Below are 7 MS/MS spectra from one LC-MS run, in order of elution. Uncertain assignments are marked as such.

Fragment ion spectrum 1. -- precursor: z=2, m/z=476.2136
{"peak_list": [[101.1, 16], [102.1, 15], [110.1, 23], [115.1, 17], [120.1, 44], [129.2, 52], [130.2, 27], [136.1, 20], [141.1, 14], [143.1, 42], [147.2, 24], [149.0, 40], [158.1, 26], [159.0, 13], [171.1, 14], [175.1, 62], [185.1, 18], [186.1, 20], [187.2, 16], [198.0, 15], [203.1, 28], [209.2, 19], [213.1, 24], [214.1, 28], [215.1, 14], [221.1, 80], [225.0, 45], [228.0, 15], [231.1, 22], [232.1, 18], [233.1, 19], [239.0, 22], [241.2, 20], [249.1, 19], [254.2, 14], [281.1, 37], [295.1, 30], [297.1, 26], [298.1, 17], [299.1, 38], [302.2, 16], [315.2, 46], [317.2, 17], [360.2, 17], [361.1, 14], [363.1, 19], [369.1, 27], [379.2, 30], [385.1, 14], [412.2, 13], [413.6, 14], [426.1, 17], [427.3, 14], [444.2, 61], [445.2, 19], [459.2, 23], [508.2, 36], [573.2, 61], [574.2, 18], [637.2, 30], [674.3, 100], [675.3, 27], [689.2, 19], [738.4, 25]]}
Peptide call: not identified

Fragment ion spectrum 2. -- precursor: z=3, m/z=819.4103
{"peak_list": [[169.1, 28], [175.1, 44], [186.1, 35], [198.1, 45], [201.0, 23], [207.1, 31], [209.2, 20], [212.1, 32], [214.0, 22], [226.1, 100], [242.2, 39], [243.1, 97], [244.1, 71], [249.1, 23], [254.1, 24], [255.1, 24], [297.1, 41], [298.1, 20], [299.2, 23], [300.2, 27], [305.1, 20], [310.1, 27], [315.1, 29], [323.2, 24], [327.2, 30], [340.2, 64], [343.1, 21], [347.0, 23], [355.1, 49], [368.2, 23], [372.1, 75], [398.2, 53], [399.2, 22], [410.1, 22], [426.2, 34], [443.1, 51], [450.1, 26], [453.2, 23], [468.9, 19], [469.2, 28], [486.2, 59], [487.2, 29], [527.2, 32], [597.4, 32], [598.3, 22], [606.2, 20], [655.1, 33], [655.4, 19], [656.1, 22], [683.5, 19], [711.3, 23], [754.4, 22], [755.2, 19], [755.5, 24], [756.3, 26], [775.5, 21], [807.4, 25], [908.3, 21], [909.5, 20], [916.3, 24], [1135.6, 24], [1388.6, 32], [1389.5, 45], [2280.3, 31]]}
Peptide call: no confident match

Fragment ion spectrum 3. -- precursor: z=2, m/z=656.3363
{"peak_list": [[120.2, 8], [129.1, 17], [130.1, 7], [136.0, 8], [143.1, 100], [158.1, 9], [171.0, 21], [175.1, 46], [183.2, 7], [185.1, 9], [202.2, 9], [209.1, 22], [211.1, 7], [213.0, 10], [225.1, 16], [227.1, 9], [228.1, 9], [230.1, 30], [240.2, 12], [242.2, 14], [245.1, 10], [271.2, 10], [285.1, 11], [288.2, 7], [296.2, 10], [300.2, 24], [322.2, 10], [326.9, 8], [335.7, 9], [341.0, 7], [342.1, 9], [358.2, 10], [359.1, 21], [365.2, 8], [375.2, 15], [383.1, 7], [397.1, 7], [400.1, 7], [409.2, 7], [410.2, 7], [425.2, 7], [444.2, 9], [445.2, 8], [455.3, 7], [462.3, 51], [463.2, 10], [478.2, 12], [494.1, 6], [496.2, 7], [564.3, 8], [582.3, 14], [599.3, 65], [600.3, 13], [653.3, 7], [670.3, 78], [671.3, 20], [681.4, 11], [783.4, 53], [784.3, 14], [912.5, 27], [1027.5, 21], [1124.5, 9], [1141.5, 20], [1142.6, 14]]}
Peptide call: no confident match

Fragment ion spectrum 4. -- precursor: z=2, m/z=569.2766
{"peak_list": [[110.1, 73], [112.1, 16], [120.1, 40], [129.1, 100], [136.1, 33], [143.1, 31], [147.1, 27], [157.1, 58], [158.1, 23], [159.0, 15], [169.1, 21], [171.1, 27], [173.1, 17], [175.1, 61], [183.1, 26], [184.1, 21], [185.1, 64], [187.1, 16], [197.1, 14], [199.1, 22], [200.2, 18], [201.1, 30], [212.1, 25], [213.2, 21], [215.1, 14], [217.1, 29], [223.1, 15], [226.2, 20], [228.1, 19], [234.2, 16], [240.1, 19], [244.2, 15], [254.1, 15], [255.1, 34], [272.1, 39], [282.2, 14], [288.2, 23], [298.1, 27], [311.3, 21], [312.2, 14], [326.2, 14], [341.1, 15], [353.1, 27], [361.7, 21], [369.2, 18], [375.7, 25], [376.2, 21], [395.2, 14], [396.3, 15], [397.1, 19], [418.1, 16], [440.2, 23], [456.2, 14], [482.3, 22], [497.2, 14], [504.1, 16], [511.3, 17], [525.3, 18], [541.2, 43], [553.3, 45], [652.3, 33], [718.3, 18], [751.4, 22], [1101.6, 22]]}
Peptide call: unknown

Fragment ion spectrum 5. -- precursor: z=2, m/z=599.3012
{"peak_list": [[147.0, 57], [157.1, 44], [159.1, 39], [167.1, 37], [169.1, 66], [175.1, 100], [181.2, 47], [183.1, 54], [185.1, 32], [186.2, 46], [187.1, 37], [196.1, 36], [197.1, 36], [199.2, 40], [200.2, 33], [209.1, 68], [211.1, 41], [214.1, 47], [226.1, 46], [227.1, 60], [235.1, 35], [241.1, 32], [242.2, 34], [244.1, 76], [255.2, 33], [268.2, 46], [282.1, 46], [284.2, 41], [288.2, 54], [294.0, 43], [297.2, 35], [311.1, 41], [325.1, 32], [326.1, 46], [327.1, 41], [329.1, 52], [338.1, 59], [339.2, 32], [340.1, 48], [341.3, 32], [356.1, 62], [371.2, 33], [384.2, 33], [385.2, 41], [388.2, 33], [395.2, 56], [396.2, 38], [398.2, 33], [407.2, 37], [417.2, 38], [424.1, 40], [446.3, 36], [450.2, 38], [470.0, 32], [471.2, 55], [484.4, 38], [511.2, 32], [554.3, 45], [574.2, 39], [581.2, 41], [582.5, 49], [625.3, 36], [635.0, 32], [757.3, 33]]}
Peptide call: unknown

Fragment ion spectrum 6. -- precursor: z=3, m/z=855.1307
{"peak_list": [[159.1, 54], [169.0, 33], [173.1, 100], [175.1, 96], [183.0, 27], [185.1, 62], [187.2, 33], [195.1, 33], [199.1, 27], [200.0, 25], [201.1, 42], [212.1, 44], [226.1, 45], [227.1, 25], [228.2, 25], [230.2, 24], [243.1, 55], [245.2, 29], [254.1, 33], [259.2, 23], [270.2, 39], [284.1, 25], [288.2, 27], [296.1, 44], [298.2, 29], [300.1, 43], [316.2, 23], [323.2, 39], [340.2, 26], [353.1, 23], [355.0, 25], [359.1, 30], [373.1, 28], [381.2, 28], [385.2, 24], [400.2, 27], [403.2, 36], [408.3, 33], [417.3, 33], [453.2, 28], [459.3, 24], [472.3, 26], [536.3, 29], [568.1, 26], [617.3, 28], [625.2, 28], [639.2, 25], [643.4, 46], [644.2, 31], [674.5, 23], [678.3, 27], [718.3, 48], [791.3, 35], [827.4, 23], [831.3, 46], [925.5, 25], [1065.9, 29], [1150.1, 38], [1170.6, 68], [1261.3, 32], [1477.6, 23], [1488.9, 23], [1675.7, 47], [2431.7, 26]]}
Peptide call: SLSDITKADFLSDPNKITPVFVR (99%)
Marked peaks:
173.1,a2
175.1,y1
183.0,b2-H2O
201.1,b2
288.2,b3
373.1,b7^2+
385.2,b4-H2O
403.2,b4
617.3,y5 or b6
643.4,y11^2+
678.3,y12-H2O^2+ or y12-NH3^2+
718.3,y6
831.3,y7
1170.6,y10

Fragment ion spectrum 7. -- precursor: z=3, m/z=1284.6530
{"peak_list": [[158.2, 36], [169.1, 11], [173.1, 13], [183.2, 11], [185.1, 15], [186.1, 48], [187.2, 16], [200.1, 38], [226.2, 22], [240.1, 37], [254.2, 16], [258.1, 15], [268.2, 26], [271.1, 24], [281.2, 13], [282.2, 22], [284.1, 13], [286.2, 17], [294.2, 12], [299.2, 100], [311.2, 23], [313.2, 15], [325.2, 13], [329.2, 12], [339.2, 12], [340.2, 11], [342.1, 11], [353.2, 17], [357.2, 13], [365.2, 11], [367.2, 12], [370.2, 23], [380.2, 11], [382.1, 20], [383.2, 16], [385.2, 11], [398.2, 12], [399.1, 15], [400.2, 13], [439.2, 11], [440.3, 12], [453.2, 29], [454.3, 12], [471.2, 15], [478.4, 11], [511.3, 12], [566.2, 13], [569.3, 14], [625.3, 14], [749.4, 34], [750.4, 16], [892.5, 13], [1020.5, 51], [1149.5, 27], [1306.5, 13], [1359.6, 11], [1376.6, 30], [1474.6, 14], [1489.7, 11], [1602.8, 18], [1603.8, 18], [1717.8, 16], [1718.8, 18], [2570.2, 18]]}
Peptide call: no peptide assigned

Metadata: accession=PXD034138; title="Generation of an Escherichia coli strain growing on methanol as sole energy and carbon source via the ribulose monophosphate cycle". Organism(s): Escherichia coli. The study compares the proteome of an ancestral methanol-dependent Escherichia coli strain (BW25113 ΔfrmA ΔtpiA expressing mdh, hps and phi) grown on methanol plus pyruvate with that of an evolved synthetic methylotroph grown on methanol alone. Five biological replicate cultures per strain were harvested at mid-exponential phase and analysed by label-free proteomics. Sample conditions: material: cells. The peptides come from proteins digested with trypsin. The spectra were recorded on Orbitrap Fusion Lumos. Fragment masses are of low resolution, good to about 0.5 m/z.